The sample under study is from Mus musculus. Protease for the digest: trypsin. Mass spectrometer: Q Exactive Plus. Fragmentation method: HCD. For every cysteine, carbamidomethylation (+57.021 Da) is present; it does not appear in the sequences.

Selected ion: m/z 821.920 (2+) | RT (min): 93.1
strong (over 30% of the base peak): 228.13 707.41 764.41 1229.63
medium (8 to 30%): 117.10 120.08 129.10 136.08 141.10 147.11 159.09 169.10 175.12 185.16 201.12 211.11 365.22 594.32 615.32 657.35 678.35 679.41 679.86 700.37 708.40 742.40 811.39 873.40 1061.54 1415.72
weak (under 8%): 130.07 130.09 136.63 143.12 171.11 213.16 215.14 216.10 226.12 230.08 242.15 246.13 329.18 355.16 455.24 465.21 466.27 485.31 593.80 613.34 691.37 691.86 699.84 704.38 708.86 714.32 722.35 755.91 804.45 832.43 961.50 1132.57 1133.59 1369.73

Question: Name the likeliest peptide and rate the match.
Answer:
* VQWPATQQGMLVER (99%)

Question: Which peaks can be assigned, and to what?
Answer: y1 = 175.12, y6 = 704.38, y7 = 832.43, y9 = 1061.54, y10 = 1132.57, y11 = 1229.63, y11²⁺ = 615.32, y12 = 1415.72, b2 = 228.13, y12-NH3²⁺ = 699.84, b2-NH3 = 211.11, W immonium = 159.09

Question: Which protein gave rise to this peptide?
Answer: Adhesion G protein-coupled receptor L1 (Adgrl1, Q80TR1), residues 483 to 496.

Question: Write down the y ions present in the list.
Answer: y1, y6, y7, y9, y10, y11 and y12.

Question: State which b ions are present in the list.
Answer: b2.